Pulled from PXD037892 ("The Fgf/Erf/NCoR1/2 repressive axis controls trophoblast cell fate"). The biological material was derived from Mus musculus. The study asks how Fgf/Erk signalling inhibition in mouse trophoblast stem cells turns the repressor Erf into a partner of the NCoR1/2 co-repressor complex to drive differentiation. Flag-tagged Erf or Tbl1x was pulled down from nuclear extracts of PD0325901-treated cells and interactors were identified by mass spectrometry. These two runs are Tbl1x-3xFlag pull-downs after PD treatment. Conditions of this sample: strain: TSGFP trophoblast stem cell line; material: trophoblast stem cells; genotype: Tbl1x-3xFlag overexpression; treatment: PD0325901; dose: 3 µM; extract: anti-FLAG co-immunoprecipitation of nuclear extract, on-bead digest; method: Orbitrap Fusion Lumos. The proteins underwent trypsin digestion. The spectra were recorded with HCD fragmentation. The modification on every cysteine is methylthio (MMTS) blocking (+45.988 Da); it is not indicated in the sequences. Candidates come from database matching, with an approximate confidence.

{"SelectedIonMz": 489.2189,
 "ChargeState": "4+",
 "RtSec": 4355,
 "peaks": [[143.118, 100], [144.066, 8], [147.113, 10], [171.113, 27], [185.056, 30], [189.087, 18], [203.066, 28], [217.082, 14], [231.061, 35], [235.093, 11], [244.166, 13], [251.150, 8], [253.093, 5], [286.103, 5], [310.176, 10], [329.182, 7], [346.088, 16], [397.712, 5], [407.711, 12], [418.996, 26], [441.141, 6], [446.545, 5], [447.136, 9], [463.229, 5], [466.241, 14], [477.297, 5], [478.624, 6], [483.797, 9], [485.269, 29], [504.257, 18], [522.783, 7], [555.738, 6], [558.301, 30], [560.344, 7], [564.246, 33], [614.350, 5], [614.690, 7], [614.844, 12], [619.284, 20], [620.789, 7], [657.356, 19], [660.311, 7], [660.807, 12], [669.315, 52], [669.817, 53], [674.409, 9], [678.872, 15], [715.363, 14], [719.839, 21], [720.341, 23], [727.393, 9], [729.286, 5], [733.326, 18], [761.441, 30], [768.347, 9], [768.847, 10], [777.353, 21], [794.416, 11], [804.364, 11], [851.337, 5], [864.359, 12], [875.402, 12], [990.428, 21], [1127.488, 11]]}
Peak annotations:
y1 +K: 147.113
y2 +Y: 310.176
y4 +GH: 504.257
y5 +N(deam): 619.284
y6 +N: 733.326
y7 +A: 804.364
y8 +A: 875.402
y9 +D: 990.428
y10 +H: 1127.488
y10(2+): 564.246
y11(2+) +L: 620.789
y12(2+) +P: 669.315
y12(3+): 446.545
y13(2+) +T: 719.839
y14(2+) +D: 777.353
b2 +GL: 171.113
y10-NH3(2+): 555.738
y12-H2O(2+): 660.311
y12-NH3(2+): 660.807
y14-H2O(2+): 768.347
y14-NH3(2+): 768.847
a2: 143.118
internal-DT-CO: 189.087
internal-DD-CO: 203.066
internal-DT: 217.082
internal-DD: 231.061
internal-LH: 251.150
internal-HD: 253.093
internal-DDD: 346.088
internal-DDDT: 447.136
internal-PLHD: 463.229
y12(2+) isotope: 669.817
y13(2+) isotope: 720.341
Sequence: GLDDDTPLHDAANN(deam)GHYK (confidence 98%)
PTMs: deamidation on N14
Chemical formula: C82H120N24O32
Precursor error: -1.8 ppm
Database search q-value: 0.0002
Protein match: Ankyrin repeat domain-containing protein 11 (Ankrd11, E9Q4F7)
Stretches of unproven order: G1-L2, G15-H16